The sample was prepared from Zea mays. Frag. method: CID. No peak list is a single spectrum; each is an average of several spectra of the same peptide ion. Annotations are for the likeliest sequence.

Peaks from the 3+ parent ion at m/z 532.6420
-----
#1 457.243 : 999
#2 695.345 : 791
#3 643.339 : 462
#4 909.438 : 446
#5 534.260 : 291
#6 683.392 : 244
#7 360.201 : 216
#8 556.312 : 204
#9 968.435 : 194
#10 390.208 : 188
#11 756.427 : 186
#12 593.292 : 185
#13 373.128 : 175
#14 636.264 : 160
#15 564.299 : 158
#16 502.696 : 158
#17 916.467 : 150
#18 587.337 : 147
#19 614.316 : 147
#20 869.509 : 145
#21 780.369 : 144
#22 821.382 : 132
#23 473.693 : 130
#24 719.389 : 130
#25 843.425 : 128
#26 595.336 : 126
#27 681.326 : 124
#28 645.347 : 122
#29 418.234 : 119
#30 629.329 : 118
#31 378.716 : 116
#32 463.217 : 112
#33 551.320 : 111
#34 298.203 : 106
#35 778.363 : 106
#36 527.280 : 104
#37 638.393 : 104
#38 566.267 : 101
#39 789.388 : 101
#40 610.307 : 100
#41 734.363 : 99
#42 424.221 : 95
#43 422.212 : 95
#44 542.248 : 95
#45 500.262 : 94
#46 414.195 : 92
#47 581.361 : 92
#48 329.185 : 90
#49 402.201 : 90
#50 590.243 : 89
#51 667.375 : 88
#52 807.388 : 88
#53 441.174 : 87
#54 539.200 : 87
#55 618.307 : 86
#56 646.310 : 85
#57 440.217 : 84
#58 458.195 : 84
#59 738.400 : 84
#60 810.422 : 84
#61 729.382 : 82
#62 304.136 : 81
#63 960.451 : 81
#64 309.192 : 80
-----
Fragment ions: 457.243 [y4]; 643.339 [y6]; 556.312 [y5]; 756.427 [y7]; 869.509 [y8]; 595.336 [b6-NH3]; 378.716 [y7 2+]; 414.195 [VQAD internal]; 440.217 [y4-NH3]
Plausible peptides:
#1 IVTVQADLLSVPANR: probable
PTMs: none
Formula: C70H122N20O22
Calculated monoisotopic mass: 1594.9043 Da
Explained intensity: 24%
Bonds covered: 5 of 14
Order not fixed by the main ion series: I1-D7, P12-R15